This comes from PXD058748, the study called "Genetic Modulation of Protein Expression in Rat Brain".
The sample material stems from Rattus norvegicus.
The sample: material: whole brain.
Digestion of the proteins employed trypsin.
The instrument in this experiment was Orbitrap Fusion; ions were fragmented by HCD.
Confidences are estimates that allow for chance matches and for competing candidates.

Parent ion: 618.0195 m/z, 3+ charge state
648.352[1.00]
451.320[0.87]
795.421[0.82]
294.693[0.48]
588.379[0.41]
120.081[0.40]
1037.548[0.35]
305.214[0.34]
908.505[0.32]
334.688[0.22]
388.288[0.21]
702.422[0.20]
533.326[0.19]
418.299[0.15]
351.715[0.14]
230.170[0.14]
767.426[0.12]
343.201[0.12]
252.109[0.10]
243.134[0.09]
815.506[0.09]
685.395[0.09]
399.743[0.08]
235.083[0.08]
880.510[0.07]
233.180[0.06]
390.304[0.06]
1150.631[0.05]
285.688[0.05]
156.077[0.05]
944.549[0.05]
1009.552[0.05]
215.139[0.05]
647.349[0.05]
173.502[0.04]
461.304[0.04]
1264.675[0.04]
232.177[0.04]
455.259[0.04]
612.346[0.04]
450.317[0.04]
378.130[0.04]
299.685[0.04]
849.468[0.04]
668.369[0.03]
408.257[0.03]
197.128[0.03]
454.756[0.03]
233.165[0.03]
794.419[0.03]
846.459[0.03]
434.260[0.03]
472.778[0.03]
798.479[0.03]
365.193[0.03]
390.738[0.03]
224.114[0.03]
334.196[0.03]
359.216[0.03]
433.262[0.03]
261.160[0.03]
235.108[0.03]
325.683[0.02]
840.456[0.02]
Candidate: [TMTpro]-LDDFLELNHK[TMTpro]
P(correct): 0.99
Modifications: a TMTpro tag on the N-terminus and a TMTpro tag on K10 | Chemical formula: C72[13C]14H136N16[15N]4O24 | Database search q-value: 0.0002 | Protein match: Ubiquitin-like domain-containing CTD phosphatase 1 (Ublcp1, Q5FWT7) | Protein positions: 297-306 | Measured neutral mass: 1851.037 Da
Ions assigned: 451.320 -> y1; 588.379 -> y2; 294.693 -> y2²⁺; 702.422 -> y3; 351.715 -> y3²⁺; 815.506 -> y4; 408.257 -> y4²⁺; 944.549 -> y5; 472.778 -> y5²⁺; 418.299 -> b1; 533.326 -> b2; 648.352 -> b3; 795.421 -> b4; 908.505 -> b5; 1037.548 -> b6; 1150.631 -> b7; 1264.675 -> b8; 685.395 -> y3-NH3; 343.201 -> y3-NH3²⁺; 798.479 -> y4-NH3; 399.743 -> y4-NH3²⁺; 390.304 -> a1; 767.426 -> a4; 880.510 -> a5; 1009.552 -> a6; 612.346 -> prec-NH3³⁺; 215.139 -> internal LE-CO; 224.114 -> internal NH-CO; 233.165 -> internal FL-CO; 243.134 -> internal LE; 252.109 -> internal NH; 261.160 -> internal FL; 365.193 -> internal LNH; 378.130 -> internal DDF; 120.081 -> immonium F; 305.214 -> tag ion